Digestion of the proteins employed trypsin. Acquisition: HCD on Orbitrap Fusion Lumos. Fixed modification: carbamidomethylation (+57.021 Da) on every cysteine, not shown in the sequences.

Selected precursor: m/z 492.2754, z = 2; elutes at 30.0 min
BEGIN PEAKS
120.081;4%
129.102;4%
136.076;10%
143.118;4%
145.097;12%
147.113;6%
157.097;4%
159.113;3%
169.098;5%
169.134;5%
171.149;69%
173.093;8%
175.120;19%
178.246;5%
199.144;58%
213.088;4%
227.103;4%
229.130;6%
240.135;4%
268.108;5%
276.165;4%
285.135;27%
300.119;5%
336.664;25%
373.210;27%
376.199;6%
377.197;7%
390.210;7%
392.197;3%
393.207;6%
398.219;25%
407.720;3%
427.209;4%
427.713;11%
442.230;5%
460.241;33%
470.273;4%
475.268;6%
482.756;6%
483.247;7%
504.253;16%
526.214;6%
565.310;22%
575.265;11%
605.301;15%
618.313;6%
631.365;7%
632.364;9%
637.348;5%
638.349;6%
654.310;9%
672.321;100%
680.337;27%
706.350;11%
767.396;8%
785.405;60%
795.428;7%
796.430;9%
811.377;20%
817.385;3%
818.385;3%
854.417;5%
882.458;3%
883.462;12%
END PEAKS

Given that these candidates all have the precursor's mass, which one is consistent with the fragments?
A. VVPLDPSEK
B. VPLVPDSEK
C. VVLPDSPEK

It's C: VVLPDSPEK. Totals of matched b and y ions: 6 for A, 2 for B and 9 for C.

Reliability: 99%
Ions assigned: 672.321 = y6, 171.149 = a2, 785.405 = y7, 199.144 = b2, 460.241 = y4, 373.210 = y3, 336.664 = y6 2+, 575.265 = y5, 654.310 = y6-H2O, 767.396 = y7-H2O, 147.113 = y1, 393.207 = y7 2+, 526.214 = int(PDSPE), 442.230 = y4-H2O, 300.119 = int(PDS), 227.103 = int(PE), 129.102 = y1-H2O, 213.088 = int(PD)
Looks chimeric with: FHLPAAETTNNTR (3+, m/z 491.25): 175.120 = y1, 276.165 = y2, 285.135 = b2, 390.210 = y3, 398.219 = b3, 504.253 = y4, 605.301 = y5, 637.348 = b6, 706.350 = y6